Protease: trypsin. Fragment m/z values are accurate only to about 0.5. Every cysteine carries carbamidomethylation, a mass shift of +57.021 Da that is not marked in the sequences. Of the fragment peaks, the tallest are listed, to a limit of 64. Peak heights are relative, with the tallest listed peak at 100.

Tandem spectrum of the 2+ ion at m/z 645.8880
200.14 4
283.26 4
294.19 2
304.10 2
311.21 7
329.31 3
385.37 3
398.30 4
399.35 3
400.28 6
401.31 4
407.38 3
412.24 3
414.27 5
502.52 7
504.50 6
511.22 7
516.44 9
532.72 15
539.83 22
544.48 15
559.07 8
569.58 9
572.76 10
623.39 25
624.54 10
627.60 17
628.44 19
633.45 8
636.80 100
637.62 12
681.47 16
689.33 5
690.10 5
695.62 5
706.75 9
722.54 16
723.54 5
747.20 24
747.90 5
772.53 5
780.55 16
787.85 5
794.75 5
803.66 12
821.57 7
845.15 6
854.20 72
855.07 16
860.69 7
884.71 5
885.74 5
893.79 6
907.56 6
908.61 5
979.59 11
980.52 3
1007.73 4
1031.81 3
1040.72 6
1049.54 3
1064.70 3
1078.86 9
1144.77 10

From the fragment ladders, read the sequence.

Precursor (2+) at m/z 645.8880: neutral mass 1289.761 Da.

From a start of water plus a proton (19.018), the y ions read from the C-terminal end:
y 407.38: +388.36 = a gap, not read here
y 544.48: +137.10 = H
y 681.47: +136.99 = H
y 780.55: +99.08 = V
y 1007.73: +227.18 = a mass that would fit A + R, or K/Q + V, or L/I + N
y 1078.86: +71.13 = A
Last y -> MH+ (whole peptide): 211.91 = a mass that would fit D + P, or L/I + V

b ladder, starting at 1.007 for a proton, read from the N-terminus:
b 398.30: +397.29 = a gap, not read here
b 884.71: +486.41 = a gap, not read here
b 1031.81: +147.10 = F
b 1144.77: +112.96 = L/I
From the last b ion to the whole peptide (MH+ - H2O): 127.99 = K/Q

Given the precursor mass, the b ion at 398.30 and the y ion at 1007.73 break bonds that are 114.25 apart: N
Given the precursor mass, the b ion at 398.30 and the y ion at 780.55 break bonds that are 112.93 apart: L/I

Together the steps give <211.91>ANLVHHFL(K/Q), with each open stretch written as its mass. L stands for leucine or isoleucine, which have the same mass.

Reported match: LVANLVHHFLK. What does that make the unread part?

LV accounts for the 211.91 gap (calc. 212.152).
The peptide's calculated mass is 1289.761 Da.

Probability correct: 0.99
Explained peaks: 407.38 -> y3 +FLK, 544.48 -> y4 +H, 681.47 -> y5 +H, 780.55 -> y6 +V, 1007.73 -> y8 +NL, 504.50 -> y8^2+, 1078.86 -> y9 +A, 539.83 -> y9^2+, 398.30 -> b4, 884.71 -> b8, 1031.81 -> b9 +F, 516.44 -> b9^2+, 1144.77 -> b10 +L, 636.80 -> p-H2O^2+